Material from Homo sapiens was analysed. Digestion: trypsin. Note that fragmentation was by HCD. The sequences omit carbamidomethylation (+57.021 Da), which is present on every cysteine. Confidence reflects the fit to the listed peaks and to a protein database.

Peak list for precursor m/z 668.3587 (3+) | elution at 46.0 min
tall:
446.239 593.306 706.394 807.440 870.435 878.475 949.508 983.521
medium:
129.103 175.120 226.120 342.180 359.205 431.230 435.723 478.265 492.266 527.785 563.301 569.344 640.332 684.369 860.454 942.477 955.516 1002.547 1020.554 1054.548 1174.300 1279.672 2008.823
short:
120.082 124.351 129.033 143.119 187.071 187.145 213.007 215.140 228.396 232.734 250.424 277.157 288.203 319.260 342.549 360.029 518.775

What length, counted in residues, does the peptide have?
A total of 19 residues.

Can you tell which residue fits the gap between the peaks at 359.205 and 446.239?
The gap is 87.034, which matches serine (S), residue mass 87.032.

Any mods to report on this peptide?
The answer is no.

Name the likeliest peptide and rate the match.
VREAIDEGIAAATIFSPSR (confidence 99%)

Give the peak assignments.
F immonium = 120.082; y1 = 175.120; int. EG = 187.071; int. TI-CO = 187.145; int. TI = 215.140; y3-NH3 = 342.180; y3 = 359.205; y8-NH3^2 = 431.230; b8^2 = 435.723; y4 = 446.239; b9^2 = 492.266; b10-H2O^2 = 518.775; b10^2 = 527.785; b11^2 = 563.301; b5 = 569.344; y5 = 593.306; b13-H2O^2 = 640.332; b6 = 684.369; y6 = 706.394; y7 = 807.440; y8-H2O = 860.454; b8 = 870.435; y8 = 878.475; y9 = 949.508; b9 = 983.521; y10-H2O = 1002.547; y10 = 1020.554; b10 = 1054.548; b13-H2O = 1279.672

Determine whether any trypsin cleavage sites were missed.
1 altogether: after R2.

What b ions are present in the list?
b5, b6, b8, b9, b10 and b11.